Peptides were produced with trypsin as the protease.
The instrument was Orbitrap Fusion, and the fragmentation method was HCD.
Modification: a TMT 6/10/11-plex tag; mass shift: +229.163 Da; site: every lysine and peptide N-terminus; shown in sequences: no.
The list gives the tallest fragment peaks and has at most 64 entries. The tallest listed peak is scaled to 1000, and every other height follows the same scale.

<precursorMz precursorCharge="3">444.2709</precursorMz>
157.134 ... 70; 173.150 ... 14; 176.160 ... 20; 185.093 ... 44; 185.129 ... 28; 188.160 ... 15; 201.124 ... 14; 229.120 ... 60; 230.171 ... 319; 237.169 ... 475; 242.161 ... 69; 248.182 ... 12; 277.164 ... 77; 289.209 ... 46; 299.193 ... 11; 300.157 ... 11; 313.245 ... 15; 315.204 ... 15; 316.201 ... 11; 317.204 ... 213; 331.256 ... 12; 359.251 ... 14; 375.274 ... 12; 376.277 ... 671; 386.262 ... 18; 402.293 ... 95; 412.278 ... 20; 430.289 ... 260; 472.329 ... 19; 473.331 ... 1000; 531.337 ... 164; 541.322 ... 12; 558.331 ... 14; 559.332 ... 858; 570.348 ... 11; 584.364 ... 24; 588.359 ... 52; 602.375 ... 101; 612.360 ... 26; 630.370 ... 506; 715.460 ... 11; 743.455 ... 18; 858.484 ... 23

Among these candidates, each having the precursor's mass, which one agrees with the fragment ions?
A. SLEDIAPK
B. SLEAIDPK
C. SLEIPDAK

Option B, SLEAIDPK. Matching b and y ions: 7 for A, 10 for B and 4 for C.

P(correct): 99%
Explained peaks: y2 473.33 | b3 559.33 | y1 376.28 | b4 630.37 | y2++ 237.17 | intact tag 230.17 | b2 430.29 | b1 317.20 | a3 531.34 | a4 602.38 | a2 402.29 | int. AI-CO 157.13 | int. ID 229.12 | y3 588.36 | a1 289.21 | int. AI 185.13 | b4-H2O 612.36 | b6 858.48 | b2-H2O 412.28 | b5 743.46 | int. ID-CO 201.12 | y1-NH3 359.25 | b3-H2O 541.32 | int. AID 300.16 | a5 715.46 | y3-H2O 570.35